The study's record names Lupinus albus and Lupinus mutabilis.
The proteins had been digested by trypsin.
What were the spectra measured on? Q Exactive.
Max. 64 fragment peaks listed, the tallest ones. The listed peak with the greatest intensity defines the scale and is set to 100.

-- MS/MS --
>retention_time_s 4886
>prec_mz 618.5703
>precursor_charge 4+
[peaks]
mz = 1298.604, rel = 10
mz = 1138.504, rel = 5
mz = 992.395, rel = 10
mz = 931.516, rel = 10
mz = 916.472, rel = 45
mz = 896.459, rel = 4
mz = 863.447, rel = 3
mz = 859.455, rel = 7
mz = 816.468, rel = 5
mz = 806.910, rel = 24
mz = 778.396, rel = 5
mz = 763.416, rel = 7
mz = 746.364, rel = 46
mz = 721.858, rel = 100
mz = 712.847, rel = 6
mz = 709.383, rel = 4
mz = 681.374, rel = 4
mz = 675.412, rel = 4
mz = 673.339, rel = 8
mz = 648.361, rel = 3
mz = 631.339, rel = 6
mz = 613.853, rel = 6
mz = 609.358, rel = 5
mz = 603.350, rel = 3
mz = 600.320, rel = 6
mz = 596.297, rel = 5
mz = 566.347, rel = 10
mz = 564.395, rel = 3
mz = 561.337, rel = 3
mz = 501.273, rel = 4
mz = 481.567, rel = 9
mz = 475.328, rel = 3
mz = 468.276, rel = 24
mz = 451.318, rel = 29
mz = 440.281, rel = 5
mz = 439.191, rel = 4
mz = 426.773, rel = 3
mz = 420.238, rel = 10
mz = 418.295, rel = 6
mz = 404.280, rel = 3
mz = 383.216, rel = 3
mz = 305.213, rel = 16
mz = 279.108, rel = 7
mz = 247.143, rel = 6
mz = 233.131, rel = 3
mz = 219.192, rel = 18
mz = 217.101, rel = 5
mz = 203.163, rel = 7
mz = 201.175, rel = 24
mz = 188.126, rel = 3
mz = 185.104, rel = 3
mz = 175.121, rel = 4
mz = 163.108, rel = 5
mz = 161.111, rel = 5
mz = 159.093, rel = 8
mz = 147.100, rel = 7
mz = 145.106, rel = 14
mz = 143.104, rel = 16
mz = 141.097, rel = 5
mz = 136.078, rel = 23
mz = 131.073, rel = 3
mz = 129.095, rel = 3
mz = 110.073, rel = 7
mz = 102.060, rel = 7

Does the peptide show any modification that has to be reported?
Yes (an iTRAQ 8-plex tag on the N-terminus and an iTRAQ 8-plex tag on K15).

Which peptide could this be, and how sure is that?
(+304.21)-YYDLGLPYRDETDDK(+304.21)
ID confidence: very strong, 99%
Close rivals: none close

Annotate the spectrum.
451.32,y1
566.35,y2
681.37,y3
673.34,y8^2
721.86,y9^2
481.57,y9^3
778.40,y10^2
806.91,y11^2
863.45,y12^2
468.28,b1
631.34,b2
746.36,b3
859.46,b4
916.47,b5
712.85,y9-H2O^2
440.28,a1
603.35,a2
136.08,imm Y
305.21,cleaved tag

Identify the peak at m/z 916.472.
That's b5 at m/z 916.472, in other words the first 5 residues (YYDLG), charge 1+.

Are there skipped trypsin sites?
Cleavage was missed after R9, for a total of 1.

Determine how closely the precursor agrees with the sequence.
m/z (calc) = 618.5692; error = +1.8 ppm.